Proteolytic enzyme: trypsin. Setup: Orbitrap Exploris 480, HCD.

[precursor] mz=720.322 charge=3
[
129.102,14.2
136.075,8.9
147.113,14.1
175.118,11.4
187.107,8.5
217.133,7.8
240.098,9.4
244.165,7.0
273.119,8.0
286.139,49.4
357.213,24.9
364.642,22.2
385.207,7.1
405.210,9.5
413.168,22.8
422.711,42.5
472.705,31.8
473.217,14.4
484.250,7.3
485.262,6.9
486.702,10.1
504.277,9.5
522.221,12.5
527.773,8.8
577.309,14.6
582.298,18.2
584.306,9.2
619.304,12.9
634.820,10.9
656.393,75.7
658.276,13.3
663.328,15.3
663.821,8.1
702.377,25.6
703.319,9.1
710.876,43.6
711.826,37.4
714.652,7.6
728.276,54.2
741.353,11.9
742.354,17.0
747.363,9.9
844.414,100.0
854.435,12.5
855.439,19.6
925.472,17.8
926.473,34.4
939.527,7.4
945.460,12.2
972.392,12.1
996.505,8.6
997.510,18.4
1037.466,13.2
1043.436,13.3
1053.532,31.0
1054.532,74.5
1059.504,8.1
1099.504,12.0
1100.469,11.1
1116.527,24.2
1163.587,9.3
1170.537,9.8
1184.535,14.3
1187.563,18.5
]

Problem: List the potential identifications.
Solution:
#1 M[Oxidation]NSHQNPFAGNTPQDVTER, 0.99

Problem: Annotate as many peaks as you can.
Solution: 175.118 is y1, 273.119 is int(GNT), 364.642 is b6++, 405.210 is y3, 413.168 is b7++, 422.711 is y7++, 486.702 is b8++, 504.277 is y4, 522.221 is b9++, 619.304 is y5, 658.276 is b12++, 714.652 is precursor-NH3+++, 728.276 is b6, 747.363 is y6, 844.414 is y7, 945.460 is y8, 972.392 is b8, 1043.436 is b9, 1059.504 is y9, 1099.504 is y10-NH3, 1116.527 is y10, 1170.537 is y11-NH3, 1187.563 is y11
Likely co-fragmented peptide: LGDVGAAIQEHAEK [z=2] - 147.113 is y1, 286.139 is b3, 385.207 is b4, 484.250 is y4, 584.306 is b7, 741.353 is y6, 854.435 is y7, 925.472 is y8, 996.505 is y9, 1053.532 is y10